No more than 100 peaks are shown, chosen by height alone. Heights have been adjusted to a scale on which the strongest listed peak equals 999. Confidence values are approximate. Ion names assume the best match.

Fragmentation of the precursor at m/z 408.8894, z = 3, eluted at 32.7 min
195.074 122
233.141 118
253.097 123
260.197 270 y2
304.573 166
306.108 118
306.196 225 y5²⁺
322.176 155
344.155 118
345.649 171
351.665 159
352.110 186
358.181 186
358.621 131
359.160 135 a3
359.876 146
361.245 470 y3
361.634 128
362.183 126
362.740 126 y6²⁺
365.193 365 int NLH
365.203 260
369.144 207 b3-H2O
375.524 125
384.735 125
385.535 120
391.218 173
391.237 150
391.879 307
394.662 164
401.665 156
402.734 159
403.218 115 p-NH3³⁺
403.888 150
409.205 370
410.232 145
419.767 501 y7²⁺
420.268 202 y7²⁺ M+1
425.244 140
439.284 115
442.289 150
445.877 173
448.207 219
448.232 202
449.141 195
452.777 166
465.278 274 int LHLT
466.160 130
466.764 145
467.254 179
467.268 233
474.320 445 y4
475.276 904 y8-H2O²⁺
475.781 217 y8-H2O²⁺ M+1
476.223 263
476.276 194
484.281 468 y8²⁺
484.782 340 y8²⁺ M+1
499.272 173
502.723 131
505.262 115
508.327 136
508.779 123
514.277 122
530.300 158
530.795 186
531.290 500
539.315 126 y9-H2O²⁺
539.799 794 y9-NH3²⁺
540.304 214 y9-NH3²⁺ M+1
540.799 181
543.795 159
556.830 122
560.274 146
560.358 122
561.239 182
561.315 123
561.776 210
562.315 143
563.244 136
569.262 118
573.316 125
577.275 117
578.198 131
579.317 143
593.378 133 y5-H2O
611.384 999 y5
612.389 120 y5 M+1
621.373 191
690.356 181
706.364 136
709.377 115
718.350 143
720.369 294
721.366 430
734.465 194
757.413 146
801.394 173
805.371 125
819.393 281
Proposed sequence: EQENLHLTLK (prob. 0.99)
Elemental formula: C53H89N15O18 | Calculated mass: 1223.6510 Da | Mass error: -3.8 ppm | Matched intensity: 37% | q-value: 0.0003 | Neutral mass: 1223.646 Da | Stretches of unproven order: E1-Q2, L9-K10

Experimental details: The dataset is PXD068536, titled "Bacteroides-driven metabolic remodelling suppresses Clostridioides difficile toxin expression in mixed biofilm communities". Organism: Phocaeicola dorei CL02T00C15. Conditions of this sample: strain: CL02T00C15; medium: SAB+ broth. Proteins were cut into peptides with trypsin. These spectra were measured on timsTOF Pro.